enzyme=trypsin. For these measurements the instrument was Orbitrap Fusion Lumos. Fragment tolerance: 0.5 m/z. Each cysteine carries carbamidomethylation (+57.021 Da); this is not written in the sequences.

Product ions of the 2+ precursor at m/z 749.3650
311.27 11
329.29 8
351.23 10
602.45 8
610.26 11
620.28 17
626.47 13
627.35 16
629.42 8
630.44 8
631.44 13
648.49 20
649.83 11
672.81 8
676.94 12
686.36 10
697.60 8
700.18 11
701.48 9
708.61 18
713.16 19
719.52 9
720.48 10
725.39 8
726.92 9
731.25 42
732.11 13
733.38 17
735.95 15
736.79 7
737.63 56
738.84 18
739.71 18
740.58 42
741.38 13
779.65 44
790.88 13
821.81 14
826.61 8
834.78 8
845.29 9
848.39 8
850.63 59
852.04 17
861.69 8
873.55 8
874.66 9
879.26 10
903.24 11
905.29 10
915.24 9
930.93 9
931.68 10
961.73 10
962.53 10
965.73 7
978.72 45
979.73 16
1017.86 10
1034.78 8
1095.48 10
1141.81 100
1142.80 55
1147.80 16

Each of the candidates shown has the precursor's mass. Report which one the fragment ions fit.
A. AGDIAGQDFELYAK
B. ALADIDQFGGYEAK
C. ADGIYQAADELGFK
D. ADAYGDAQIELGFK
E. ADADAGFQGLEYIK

Candidate C, ADGIYQAADELGFK. A count of matched b and y ions gives 2 for A, 3 for B, 12 for C, 5 for D and 2 for E.

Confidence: 99%
Ion assignments:
m/z 630.44: b6-H2O
m/z 631.44: b6-NH3
m/z 648.49: b6
m/z 701.48: b7-H2O
m/z 708.61: y6
m/z 719.52: b7
m/z 740.58: p-H2O 2+
m/z 779.65: y7
m/z 850.63: y8
m/z 961.73: y9-NH3
m/z 978.72: y9
m/z 979.73: y9 13C
m/z 1034.78: b10
m/z 1141.81: y10
m/z 1142.80: y10 13C
m/z 1147.80: b11